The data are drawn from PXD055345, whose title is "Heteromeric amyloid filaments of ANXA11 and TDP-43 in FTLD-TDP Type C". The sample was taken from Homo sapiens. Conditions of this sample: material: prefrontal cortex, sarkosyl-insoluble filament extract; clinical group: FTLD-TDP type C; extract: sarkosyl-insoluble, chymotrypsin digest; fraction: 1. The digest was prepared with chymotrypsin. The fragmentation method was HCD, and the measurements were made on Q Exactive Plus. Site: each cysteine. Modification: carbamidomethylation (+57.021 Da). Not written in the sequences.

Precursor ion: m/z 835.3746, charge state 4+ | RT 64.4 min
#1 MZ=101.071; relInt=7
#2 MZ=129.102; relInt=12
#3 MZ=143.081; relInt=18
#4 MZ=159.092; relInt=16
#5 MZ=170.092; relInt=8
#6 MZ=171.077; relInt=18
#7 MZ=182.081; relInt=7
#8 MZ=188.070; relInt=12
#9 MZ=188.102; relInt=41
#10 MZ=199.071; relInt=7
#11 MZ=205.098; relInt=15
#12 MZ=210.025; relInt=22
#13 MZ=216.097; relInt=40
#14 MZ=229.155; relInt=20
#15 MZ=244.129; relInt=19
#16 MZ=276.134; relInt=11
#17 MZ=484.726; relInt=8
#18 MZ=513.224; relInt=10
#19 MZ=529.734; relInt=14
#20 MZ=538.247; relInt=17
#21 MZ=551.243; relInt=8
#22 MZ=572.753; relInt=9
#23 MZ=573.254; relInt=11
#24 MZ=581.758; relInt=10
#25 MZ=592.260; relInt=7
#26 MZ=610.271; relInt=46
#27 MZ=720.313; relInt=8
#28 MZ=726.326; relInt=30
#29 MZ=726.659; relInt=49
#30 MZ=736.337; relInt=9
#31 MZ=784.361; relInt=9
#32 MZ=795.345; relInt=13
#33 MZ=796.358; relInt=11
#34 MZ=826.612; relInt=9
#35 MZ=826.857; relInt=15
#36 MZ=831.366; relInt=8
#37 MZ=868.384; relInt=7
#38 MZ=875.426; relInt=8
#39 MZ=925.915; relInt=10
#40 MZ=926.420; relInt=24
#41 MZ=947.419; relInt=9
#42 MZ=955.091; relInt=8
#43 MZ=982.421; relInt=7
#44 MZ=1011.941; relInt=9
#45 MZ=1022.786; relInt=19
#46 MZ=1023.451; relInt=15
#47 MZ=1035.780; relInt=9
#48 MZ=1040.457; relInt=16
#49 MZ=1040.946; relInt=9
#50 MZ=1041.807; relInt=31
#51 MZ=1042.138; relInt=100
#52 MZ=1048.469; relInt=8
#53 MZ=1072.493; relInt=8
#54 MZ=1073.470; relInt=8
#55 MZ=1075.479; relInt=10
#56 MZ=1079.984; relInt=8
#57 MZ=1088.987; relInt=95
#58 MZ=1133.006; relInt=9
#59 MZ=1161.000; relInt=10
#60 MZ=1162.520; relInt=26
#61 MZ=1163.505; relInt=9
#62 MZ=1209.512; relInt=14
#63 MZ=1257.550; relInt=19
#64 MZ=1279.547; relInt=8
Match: NTGGSRYPGQGSPGGN[+0.9840]RYPPQGGGGWGQPHGGGW, probability 0.35; or NTGGSRYPGQGSPGGNRYPPQ[+0.9840]GGGGWGQPHGGGW, probability 0.05
Peaks accounted for, assuming the first:
#1 MZ=101.071; relInt=7; label=imm Q
#2 MZ=129.102; relInt=12; label=unknown
#3 MZ=143.081; relInt=18; label=unknown
#4 MZ=159.092; relInt=16; label=imm W
#5 MZ=170.092; relInt=8; label=unknown
#6 MZ=171.077; relInt=18; label=unknown
#7 MZ=182.081; relInt=7; label=unknown
#8 MZ=188.070; relInt=12; label=unknown
#9 MZ=188.102; relInt=41; label=a2
#10 MZ=199.071; relInt=7; label=b2-NH3
#11 MZ=205.098; relInt=15; label=y1
#12 MZ=210.025; relInt=22; label=unknown
#13 MZ=216.097; relInt=40; label=b2
#14 MZ=229.155; relInt=20; label=unknown
#15 MZ=244.129; relInt=19; label=unknown
#16 MZ=276.134; relInt=11; label=unknown
#17 MZ=484.726; relInt=8; label=unknown
#18 MZ=513.224; relInt=10; label=y5
#19 MZ=529.734; relInt=14; label=b11-NH3++
#20 MZ=538.247; relInt=17; label=b11++
#21 MZ=551.243; relInt=8; label=unknown
#22 MZ=572.753; relInt=9; label=b12-H2O++
#23 MZ=573.254; relInt=11; label=b12-NH3++
#24 MZ=581.758; relInt=10; label=b12++
#25 MZ=592.260; relInt=7; label=unknown
#26 MZ=610.271; relInt=46; label=y6
#27 MZ=720.313; relInt=8; label=unknown
#28 MZ=726.326; relInt=30; label=y22+++
#29 MZ=726.659; relInt=49; label=y22+++ isotope
#30 MZ=736.337; relInt=9; label=b7
#31 MZ=784.361; relInt=9; label=unknown
#32 MZ=795.345; relInt=13; label=y8
#33 MZ=796.358; relInt=11; label=unknown
#34 MZ=826.612; relInt=9; label=unknown
#35 MZ=826.857; relInt=15; label=unknown
#36 MZ=831.366; relInt=8; label=unknown
#37 MZ=868.384; relInt=7; label=y27+++
#38 MZ=875.426; relInt=8; label=unknown
#39 MZ=925.915; relInt=10; label=y18++
#40 MZ=926.420; relInt=24; label=unknown
#41 MZ=947.419; relInt=9; label=unknown
#42 MZ=955.091; relInt=8; label=unknown
#43 MZ=982.421; relInt=7; label=unknown
#44 MZ=1011.941; relInt=9; label=y20++
#45 MZ=1022.786; relInt=19; label=y31+++
#46 MZ=1023.451; relInt=15; label=unknown
#47 MZ=1035.780; relInt=9; label=unknown
#48 MZ=1040.457; relInt=16; label=y21++
#49 MZ=1040.946; relInt=9; label=unknown
#50 MZ=1041.807; relInt=31; label=y32+++
#51 MZ=1042.138; relInt=100; label=y32+++ isotope
#52 MZ=1048.469; relInt=8; label=unknown
#53 MZ=1072.493; relInt=8; label=unknown
#54 MZ=1073.470; relInt=8; label=unknown
#55 MZ=1075.479; relInt=10; label=b11
#56 MZ=1079.984; relInt=8; label=unknown
#57 MZ=1088.987; relInt=95; label=y22++
#58 MZ=1133.006; relInt=9; label=unknown
#59 MZ=1161.000; relInt=10; label=y24++
#60 MZ=1162.520; relInt=26; label=b12
#61 MZ=1163.505; relInt=9; label=unknown
#62 MZ=1209.512; relInt=14; label=y13
#63 MZ=1257.550; relInt=19; label=unknown
#64 MZ=1279.547; relInt=8; label=unknown